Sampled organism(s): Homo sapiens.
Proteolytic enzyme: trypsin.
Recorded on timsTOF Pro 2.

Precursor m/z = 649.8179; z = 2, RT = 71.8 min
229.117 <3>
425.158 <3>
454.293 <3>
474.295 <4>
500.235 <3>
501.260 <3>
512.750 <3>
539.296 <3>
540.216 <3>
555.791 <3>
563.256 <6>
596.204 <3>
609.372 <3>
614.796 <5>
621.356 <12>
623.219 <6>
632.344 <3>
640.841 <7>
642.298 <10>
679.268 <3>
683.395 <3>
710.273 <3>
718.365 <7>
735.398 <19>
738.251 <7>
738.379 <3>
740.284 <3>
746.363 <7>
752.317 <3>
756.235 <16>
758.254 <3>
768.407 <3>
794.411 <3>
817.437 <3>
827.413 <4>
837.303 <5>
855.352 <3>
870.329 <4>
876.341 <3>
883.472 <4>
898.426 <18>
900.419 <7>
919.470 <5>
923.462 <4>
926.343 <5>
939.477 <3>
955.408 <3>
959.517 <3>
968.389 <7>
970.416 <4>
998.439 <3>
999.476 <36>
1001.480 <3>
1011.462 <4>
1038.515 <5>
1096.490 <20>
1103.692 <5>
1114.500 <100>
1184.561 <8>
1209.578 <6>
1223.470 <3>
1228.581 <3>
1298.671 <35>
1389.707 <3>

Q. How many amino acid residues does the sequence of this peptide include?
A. 11 residues long.

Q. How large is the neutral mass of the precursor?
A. Result 1297.621 Da; calc: (m/z − 1.00728) × 2.

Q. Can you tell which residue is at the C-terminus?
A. Lysine, i.e. K.

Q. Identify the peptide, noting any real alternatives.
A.
  ALDTM(diox)NFDVIK	0.90

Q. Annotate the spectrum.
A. 229.117 is int LD, 621.356 is y(5), 718.365 is y(6)-NH3, 735.398 is y(6), 898.426 is y(7), 999.476 is y(8), 1096.490 is y(9)-H2O, 1114.500 is y(9), 1209.578 is y(10)-H2O

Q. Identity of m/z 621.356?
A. The identity of the m/z 621.356 peak is y(5): the last 5 residues (FDVIK), charge 1+.